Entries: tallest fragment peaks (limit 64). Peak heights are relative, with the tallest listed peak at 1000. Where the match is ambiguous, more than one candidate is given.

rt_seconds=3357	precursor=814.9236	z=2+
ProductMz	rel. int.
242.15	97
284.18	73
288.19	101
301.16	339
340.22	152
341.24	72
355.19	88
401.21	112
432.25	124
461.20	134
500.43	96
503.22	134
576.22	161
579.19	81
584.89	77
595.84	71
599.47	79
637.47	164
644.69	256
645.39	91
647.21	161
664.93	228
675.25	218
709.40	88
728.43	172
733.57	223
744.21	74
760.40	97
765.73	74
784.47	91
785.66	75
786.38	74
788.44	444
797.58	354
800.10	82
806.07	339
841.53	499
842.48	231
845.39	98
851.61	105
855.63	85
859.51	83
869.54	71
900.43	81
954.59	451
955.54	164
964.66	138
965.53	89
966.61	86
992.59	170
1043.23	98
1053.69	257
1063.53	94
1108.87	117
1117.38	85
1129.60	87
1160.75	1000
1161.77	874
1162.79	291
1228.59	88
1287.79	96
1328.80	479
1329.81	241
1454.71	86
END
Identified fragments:
m/z 288.19: y2 +LR
m/z 401.21: y3 +L
m/z 500.43: y4 +V
m/z 637.47: y5 +H
m/z 784.47: y6 +F
m/z 841.53: y7 +G
m/z 954.59: y8 +L
m/z 1053.69: y9 +V
m/z 584.89: y10^2 +D
m/z 1328.80: y11 +C[+57.0215]
m/z 664.93: y11^2
m/z 733.57: y12^2 +H
m/z 301.16: b2 +YH
m/z 461.20: b3 +C[+57.0215]
m/z 576.22: b4 +D
m/z 675.25: b5 +V
m/z 788.44: b6 +L
m/z 845.39: b7 +G
m/z 992.59: b8 +F
m/z 1129.60: b9 +H
m/z 1228.59: b10 +V
m/z 1454.71: b12 +LL
m/z 284.18: b2-NH3
m/z 647.21: a5
m/z 760.40: a6
m/z 806.07: precursor-H2O^2
m/z 842.48: y7 iso1
m/z 955.54: y8 iso1
m/z 1329.81: y11 iso1
Plausible peptides:
#1 YHC[+57.0215]DVLGFHVLLR [firm]
PTMs: carbamidomethylation on C3
Elemental formula: C75H113N21O18S
Theoretical neutral mass: 1627.8293 Da
Error: +2.0 ppm
Bond coverage: 12 of 12
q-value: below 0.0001
Protein's organism: Cutibacterium granulosum

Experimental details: The sample under study is from Cutibacterium granulosum DSM 20700. Digestion was done with trypsin. Instrument and fragmentation method: Orbitrap Fusion Lumos, CID. Fragment m/z values are accurate only to about 0.5.